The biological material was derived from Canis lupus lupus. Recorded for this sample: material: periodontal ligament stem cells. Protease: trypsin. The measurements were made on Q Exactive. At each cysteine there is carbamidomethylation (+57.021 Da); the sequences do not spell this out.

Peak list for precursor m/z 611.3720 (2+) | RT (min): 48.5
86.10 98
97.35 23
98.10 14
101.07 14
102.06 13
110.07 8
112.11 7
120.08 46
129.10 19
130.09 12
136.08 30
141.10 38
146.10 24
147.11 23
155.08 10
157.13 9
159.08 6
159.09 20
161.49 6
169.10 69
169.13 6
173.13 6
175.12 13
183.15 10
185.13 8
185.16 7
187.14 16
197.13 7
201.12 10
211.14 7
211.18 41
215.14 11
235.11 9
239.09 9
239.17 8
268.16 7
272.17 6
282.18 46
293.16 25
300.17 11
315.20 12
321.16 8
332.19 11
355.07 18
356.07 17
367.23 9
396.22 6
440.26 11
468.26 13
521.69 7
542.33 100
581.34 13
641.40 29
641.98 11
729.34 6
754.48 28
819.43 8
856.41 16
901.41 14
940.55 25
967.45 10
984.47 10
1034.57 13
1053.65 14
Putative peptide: PALWLVPLGQK, confident
Modified residues: none
Molecular formula: C60H96N14O13
Mass error: +1.1 ppm
Matched intensity: 56%
Cleavages seen: 7 of 10
Precursor neutral mass: 1220.729 Da
Residues whose order the peaks leave open: P1-A2, P7-L8, G9-Q10
What each peak is:
imm L/I	86.10
imm Q	101.07
y1-H2O	129.10
y1-NH3	130.09
a2	141.10
y1	147.11
internal-AL-CO	157.13
imm W	159.09
b2	169.10
internal-VP-CO	169.13
internal-PL-CO	183.15
internal-AL	185.13
internal-VP	197.13
internal-PL	211.14
internal-PLG	268.16
internal-LW-CO	272.17
b3	282.18
internal-LW	300.17
y3	332.19
internal-VPLG	367.23
internal-PLGQ	396.22
a4	440.26
b4	468.26
y5	542.33
b5	581.34
y6	641.40
y7	754.48
y8	940.55